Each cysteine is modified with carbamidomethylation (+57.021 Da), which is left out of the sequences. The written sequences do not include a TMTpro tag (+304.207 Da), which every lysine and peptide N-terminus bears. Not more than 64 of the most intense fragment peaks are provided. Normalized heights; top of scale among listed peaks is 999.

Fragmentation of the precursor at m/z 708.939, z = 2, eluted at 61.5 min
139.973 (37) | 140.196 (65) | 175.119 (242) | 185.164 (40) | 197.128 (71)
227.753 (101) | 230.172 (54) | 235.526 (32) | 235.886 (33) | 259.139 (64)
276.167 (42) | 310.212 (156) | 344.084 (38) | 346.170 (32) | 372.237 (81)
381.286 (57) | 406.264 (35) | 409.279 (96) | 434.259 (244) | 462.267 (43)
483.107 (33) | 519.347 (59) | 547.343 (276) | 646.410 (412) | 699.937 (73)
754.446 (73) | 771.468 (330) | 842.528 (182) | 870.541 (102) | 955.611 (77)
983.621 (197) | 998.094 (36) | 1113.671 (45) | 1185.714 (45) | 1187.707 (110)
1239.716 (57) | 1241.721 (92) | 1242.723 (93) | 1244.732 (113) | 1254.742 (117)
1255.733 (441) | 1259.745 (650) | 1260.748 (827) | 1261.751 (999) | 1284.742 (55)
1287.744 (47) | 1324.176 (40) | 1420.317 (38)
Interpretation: EIVPVLVSTR 0.99
Chemical formula: C58[13C]7H114N14[15N]2O18; Theoretical neutral mass: 1415.8673 Da; Intensity explained: 38%; Bond coverage: 7 of 9; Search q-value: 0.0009; Protein's organism: Homo sapiens
Explained peaks: 175.12 y1, 276.17 y2, 462.27 y4, 771.47 y7, 870.54 y8, 983.62 y9, 434.26 b1, 547.34 b2, 646.41 b3, 842.53 b5, 955.61 b6, 259.14 y2-NH3, 346.17 y3-NH3, 754.45 y7-NH3, 406.26 a1, 519.35 a2, 699.94 prec-H2O 2+, 310.21 IVP internal, 409.28 IVPV internal

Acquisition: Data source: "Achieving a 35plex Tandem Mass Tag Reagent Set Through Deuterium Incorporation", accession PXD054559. Sample source (organism): Homo sapiens. Experimental condition: material: cells. The digestion used trypsin. Ion dissociation was performed by HCD.